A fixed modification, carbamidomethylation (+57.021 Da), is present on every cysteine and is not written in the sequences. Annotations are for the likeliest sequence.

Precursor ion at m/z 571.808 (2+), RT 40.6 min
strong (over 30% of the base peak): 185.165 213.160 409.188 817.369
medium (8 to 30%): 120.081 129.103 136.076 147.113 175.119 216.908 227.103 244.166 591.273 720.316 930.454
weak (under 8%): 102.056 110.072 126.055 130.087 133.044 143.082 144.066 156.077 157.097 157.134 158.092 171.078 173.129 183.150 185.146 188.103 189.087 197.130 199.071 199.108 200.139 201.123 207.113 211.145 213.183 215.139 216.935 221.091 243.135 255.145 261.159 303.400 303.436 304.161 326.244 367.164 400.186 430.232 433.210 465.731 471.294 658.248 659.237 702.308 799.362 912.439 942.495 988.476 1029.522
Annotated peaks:
m/z 175.12: y1
m/z 304.16: y2
m/z 591.27: y5
m/z 720.32: y6
m/z 817.37: y7
m/z 409.19: y7 2+
m/z 930.45: y8
m/z 465.73: y8 2+
m/z 1029.52: y9
m/z 213.16: b2
m/z 326.24: b3
m/z 158.09: y1-NH3
m/z 702.31: y6-H2O
m/z 799.36: y7-H2O
m/z 400.19: y7-H2O 2+
m/z 912.44: y8-H2O
m/z 185.17: a2
m/z 183.15: internal-LP-CO
m/z 199.11: internal-PE-CO
m/z 211.15: internal-LP
m/z 227.10: internal-PE
m/z 102.06: Imm-E
Ranking: {"IVLPEGTEER": 0.99}
Modified residues: none; Molecular formula: C49H83N13O18; Calculated mass: 1141.5979 Da; Intensity explained: 67%; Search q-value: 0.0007

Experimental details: The protease used was trypsin. Fragmentation type: HCD.